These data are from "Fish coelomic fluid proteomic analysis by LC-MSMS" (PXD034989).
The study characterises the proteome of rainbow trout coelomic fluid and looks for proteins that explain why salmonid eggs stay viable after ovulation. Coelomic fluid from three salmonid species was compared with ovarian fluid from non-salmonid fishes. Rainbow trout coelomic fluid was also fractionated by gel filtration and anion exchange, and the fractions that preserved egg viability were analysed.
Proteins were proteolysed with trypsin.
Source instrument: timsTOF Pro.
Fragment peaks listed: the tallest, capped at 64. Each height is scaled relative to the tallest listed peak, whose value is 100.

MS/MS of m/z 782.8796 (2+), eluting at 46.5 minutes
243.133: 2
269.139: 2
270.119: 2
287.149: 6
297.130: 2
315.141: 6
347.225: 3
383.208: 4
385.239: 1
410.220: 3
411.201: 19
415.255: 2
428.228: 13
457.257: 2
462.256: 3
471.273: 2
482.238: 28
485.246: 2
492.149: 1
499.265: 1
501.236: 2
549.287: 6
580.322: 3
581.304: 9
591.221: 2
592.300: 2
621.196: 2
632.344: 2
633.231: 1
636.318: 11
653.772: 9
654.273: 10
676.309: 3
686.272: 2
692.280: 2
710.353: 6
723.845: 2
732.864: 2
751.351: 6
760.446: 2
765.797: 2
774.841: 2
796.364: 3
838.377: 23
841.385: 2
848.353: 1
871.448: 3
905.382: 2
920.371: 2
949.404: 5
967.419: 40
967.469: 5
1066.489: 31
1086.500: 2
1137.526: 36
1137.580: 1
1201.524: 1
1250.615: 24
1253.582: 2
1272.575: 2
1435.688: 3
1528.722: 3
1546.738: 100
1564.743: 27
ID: QWIAVESDSSDVTK [0.99]
Formula: C67H105N17O26; Theoretical neutral mass: 1563.7417 Da; Share of listed intensity explained: 62%; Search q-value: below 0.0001; Measured neutral mass: 1563.745 Da; Residues the ladder does not order: Q1-W2, V12-K14
Interpreted peaks:
243.133: 2 <unassigned>
269.139: 2 <unassigned>
270.119: 2 <unassigned>
287.149: 6 <a(2)>
297.130: 2 <b(2)-H2O>
315.141: 6 <b(2)>
347.225: 3 <y(3)>
383.208: 4 <unassigned>
385.239: 1 <unassigned>
410.220: 3 <b(3)-H2O>
411.201: 19 <b(3)-NH3>
415.255: 2 <unassigned>
428.228: 13 <b(3)>
457.257: 2 <unassigned>
462.256: 3 <y(4)>
471.273: 2 <a(4)>
482.238: 28 <b(4)-NH3>
485.246: 2 <unassigned>
492.149: 1 <unassigned>
499.265: 1 <b(4)>
501.236: 2 <unassigned>
549.287: 6 <y(5)>
580.322: 3 <b(5)-H2O>
581.304: 9 <b(5)-NH3>
591.221: 2 <unassigned>
592.300: 2 <unassigned>
621.196: 2 <unassigned>
632.344: 2 <unassigned>
633.231: 1 <unassigned>
636.318: 11 <y(6)>
653.772: 9 <unassigned>
654.273: 10 <unassigned>
676.309: 3 <unassigned>
686.272: 2 <unassigned>
692.280: 2 <unassigned>
710.353: 6 <b(6)-NH3>
723.845: 2 <unassigned>
732.864: 2 <unassigned>
751.351: 6 <y(7)>
760.446: 2 <unassigned>
765.797: 2 <unassigned>
774.841: 2 <unassigned>
796.364: 3 <unassigned>
838.377: 23 <y(8)>
841.385: 2 <unassigned>
848.353: 1 <unassigned>
871.448: 3 <unassigned>
905.382: 2 <unassigned>
920.371: 2 <unassigned>
949.404: 5 <y(9)-H2O>
967.419: 40 <y(9)>
967.469: 5 <unassigned>
1066.489: 31 <y(10)>
1086.500: 2 <unassigned>
1137.526: 36 <y(11)>
1137.580: 1 <unassigned>
1201.524: 1 <unassigned>
1250.615: 24 <y(12)>
1253.582: 2 <unassigned>
1272.575: 2 <unassigned>
1435.688: 3 <unassigned>
1528.722: 3 <unassigned>
1546.738: 100 <unassigned>
1564.743: 27 <precursor>